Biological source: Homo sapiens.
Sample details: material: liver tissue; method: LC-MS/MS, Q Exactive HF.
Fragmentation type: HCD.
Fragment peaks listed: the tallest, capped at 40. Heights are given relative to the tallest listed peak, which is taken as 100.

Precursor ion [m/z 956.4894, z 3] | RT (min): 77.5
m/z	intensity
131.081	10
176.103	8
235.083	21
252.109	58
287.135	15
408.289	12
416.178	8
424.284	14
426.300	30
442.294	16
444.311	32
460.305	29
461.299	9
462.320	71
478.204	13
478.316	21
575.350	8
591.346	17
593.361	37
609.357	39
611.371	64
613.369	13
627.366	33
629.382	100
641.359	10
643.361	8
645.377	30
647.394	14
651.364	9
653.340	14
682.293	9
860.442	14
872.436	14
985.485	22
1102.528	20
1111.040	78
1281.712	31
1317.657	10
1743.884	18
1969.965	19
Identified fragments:
- y8+, 860.44
- y12+, 1317.66
- y16+, 1743.88
- y16++, 872.44
- y18+ +PE, 1969.97
- y18++, 985.49
- y20++ +NH, 1111.04
- b5+, 647.39
- y20-NH3++, 1102.53
- b5-H2O+, 629.38
- b11-NH3++, 653.34
- internal-NHPE, 478.20
First choice: YTLLRNHPEPTLDQLTDALGGNLC[Carbamidomethyl]R - 0.60
Measured neutral mass: 2866.446 Da